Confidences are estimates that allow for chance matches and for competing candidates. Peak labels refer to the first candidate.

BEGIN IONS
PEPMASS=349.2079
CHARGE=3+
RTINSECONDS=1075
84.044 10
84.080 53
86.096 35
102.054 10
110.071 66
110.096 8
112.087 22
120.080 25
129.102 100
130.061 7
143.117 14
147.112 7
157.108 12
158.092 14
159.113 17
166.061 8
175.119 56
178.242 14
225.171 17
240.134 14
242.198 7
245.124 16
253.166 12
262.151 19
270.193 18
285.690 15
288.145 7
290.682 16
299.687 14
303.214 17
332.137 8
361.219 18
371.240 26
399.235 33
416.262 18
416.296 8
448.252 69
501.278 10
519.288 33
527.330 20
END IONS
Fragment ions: y_1 at 175.12 | y_2 at 262.15 | y_3 at 361.22 | y_4 at 448.25 | y_5 at 519.29 | b_2 at 270.19 | b_3 at 399.24 | b_4 at 527.33 | b_5^2 at 299.69 | y_1-H2O at 157.11 | y_1-NH3 at 158.09 | y_2-NH3 at 245.12 | y_5-H2O at 501.28 | b_2-NH3 at 253.17 | b_5-H2O^2 at 290.68 | a_2 at 242.20 | a_3 at 371.24 | Imm-E-H2O at 84.04 | Imm-K-NH3 at 84.08 | Imm-L/I at 86.10 | Imm-E at 102.05 | Imm-R-NH3 at 112.09
Suggested sequence: RLEKASVSR (0.99)
Modified residues: none
Formula: C43H80N16O14
Theoretical neutral mass: 1044.6040 Da
Error: -2.0 ppm
Bond coverage: 7 of 8
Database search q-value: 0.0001
Measured neutral mass: 1044.602 Da

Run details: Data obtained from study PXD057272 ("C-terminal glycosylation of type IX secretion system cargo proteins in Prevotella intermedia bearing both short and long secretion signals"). Organism of origin: Prevotella intermedia ATCC 25611 = DSM 20706. Sample details: strain: ATCC 25611; medium: brain-heart infusion and tryptic soy broth with hemin, vitamin K and cysteine; time: 24 h growth. Digestion protease: trypsin. Source instrument: Orbitrap Fusion Lumos.